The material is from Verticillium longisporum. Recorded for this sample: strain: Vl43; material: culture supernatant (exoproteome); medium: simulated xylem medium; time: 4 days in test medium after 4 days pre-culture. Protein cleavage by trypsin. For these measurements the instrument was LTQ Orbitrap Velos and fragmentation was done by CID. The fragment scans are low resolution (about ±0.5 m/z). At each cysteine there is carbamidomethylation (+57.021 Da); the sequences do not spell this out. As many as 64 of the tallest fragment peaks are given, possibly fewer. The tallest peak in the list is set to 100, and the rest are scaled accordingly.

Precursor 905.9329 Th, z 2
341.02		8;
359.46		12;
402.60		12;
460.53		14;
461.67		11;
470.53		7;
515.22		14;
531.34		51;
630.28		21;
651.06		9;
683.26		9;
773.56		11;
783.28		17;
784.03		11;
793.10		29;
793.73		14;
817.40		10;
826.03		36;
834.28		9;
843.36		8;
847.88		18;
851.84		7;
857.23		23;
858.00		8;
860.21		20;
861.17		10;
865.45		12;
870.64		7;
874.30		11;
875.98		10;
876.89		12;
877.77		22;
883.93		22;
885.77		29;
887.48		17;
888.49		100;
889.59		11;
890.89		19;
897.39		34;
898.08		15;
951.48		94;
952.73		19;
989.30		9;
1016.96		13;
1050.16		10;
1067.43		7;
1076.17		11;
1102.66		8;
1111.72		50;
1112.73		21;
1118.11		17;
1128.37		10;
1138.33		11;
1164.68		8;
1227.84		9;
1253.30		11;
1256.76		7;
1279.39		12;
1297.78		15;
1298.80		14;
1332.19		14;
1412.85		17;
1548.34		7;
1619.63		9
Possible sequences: {"LNGNDWCGTYVATIAR": "99%"}
PTMs: only the fixed ones
Molecular formula: C78H119N23O25S
Calculated mass: 1809.8468 Da
Backbone bonds with an ion: 8 of 15
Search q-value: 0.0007
Precursor neutral mass: 1809.851 Da
Identified fragments: 951.48 y9, 531.34 y5, 1111.72 y10, 897.39 parent-H2O 2+, 630.28 y6, 1112.73 y10 M+1, 860.21 b7, 1412.85 y12, 1297.78 y11, 460.53 y4, 1298.80 y11 M+1, 359.46 y3, 861.17 b7 M+1, 683.26 b6-NH3, 1619.63 b15-NH3, 843.36 b7-NH3, 1164.68 b10-NH3